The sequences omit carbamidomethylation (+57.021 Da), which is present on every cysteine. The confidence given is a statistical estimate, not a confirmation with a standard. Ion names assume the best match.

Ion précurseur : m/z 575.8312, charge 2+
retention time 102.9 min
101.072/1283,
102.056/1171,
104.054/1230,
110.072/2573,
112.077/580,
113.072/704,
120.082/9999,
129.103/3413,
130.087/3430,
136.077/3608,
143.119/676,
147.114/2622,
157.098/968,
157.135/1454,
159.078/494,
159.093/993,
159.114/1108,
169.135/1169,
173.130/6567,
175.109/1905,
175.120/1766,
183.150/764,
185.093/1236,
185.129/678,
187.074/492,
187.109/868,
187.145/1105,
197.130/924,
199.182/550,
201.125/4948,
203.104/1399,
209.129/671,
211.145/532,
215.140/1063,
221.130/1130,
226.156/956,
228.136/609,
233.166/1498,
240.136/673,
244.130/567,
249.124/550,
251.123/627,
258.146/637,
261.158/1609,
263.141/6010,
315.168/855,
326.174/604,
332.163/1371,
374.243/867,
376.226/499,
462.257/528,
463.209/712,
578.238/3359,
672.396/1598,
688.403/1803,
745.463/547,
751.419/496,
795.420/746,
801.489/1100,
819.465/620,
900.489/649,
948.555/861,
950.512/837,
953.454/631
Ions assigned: immonium F (120.082), y1-H2O (129.103), y1-NH3 (130.087), y1 (147.114), a2 (175.109), b2-H2O (185.093), b2 (203.104), y2-NH3 (244.130), y2 (261.158), internal INS (315.168), b3-H2O (332.163), y3 (374.243), y6 (688.403), y7 (801.489), y8 (948.555)
Best match: TTFINSLLNK - 0.99
Matched intensity: 34%; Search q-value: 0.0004; Protein: Septation protein 7 (SEP7, Q59VX8); Position in protein: 50-59; Species: Candida albicans; Order taken from the database: N5-L7

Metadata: The analysed material came from Candida albicans. enzyme=trypsin. Fragmentation was carried out by HCD, with LTQ Orbitrap Elite as the instrument.